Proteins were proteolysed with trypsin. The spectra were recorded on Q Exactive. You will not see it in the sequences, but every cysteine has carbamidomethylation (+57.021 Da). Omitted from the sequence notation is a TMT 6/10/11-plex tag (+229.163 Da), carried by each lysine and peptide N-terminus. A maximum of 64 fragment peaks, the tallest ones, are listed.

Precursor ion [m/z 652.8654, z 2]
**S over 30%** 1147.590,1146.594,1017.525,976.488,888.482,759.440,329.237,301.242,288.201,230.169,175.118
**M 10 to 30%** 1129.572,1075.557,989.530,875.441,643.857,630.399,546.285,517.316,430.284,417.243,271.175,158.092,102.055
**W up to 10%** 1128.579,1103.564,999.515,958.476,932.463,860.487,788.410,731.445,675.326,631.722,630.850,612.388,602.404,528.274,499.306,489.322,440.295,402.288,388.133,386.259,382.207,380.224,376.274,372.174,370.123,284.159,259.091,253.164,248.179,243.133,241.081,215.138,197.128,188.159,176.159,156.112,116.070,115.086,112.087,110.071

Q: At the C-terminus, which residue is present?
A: That is arginine (R).

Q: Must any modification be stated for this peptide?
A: The answer is no.

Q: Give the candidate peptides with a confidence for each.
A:
1. VTSLEEELR 0.99

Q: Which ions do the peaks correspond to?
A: 288.201 -> y2; 230.169 -> whole tag; 175.118 -> y1; 1017.525 -> b7; 888.482 -> b6; 976.488 -> y8; 759.440 -> b5; 329.237 -> b1; 301.242 -> a1; 102.055 -> imm E; 630.399 -> b4; 158.092 -> y1-NH3; 517.316 -> b3; 546.285 -> y4; 417.243 -> y3; 271.175 -> y2-NH3; 643.857 -> p-H2O²⁺; 989.530 -> a7; 430.284 -> b2; 875.441 -> y7; 259.091 -> int EE; 112.087 -> imm R-NH3; 860.487 -> a6; 602.404 -> a4; 731.445 -> a5; 788.410 -> y6; 675.326 -> y5; 612.388 -> b4-H2O; 241.081 -> int EE-H2O; 999.515 -> b7-H2O; 215.138 -> int LE-CO; 499.306 -> b3-H2O; 243.133 -> int LE; 958.476 -> y8-H2O; 489.322 -> a3; 370.123 -> int EEE-H2O; 388.133 -> int EEE; 372.174 -> int LEE; 528.274 -> y4-H2O; 402.288 -> a2

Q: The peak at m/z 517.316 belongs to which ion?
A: m/z 517.316 is labelled b3, which refers to the first 3 residues (VTS), charge 1+.

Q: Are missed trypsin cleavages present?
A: No missed cleavages.